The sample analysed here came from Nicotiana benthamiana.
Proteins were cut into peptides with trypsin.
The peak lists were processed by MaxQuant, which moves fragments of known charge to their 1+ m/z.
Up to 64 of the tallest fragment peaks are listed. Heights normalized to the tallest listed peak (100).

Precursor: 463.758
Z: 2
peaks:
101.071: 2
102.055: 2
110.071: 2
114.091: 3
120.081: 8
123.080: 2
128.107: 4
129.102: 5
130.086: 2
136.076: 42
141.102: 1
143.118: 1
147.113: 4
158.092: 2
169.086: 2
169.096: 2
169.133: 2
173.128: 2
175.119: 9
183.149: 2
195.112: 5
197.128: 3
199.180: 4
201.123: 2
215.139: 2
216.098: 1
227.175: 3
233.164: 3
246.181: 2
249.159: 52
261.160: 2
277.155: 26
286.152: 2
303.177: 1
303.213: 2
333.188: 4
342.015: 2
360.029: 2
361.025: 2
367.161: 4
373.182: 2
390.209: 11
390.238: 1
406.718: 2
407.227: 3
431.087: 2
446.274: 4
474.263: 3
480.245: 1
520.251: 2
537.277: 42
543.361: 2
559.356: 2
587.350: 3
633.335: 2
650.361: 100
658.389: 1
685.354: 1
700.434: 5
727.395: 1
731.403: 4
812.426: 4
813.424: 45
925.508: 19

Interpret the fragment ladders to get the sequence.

Precursor (2+) at m/z 463.758: neutral mass 925.501 Da.

Starting from water plus a proton (19.018), the y series reads from the C-terminus:
y1 175.119: +156.101 = R
y2 303.177: +128.058 = Q
y3 390.209: +87.032 = S
y4 537.277: +147.068 = F
y5 650.361: +113.084 = L/I
y6 813.424: +163.063 = Y
Difference between MH+ and the last y ion: 113.08 = L/I

b ions: N-terminus first, starting mass one proton (1.007):
b2 277.155: +276.148 = a gap that fits L/I + Y (order open)
b3 390.238: +113.083 = L/I

Assigned peptide IYLFSQR, theoretical mass 925.502 Da. Note that the steps do not separate L from I.

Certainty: confident
Peak annotations:
y5+: 650.361
a2+: 249.159
y6+: 813.424
y4+: 537.277
imm Y: 136.076
b2+: 277.155
y3+: 390.209
y1+: 175.119
imm F: 120.081
internal LF-CO: 233.164
y5-NH3+: 633.335
y4-NH3+: 520.251
imm Q: 101.071
y3-NH3+: 373.182
y1-NH3+: 158.092
internal LF: 261.160
y2-NH3+: 286.152
b3+: 390.238
internal SQ: 216.098
y2+: 303.177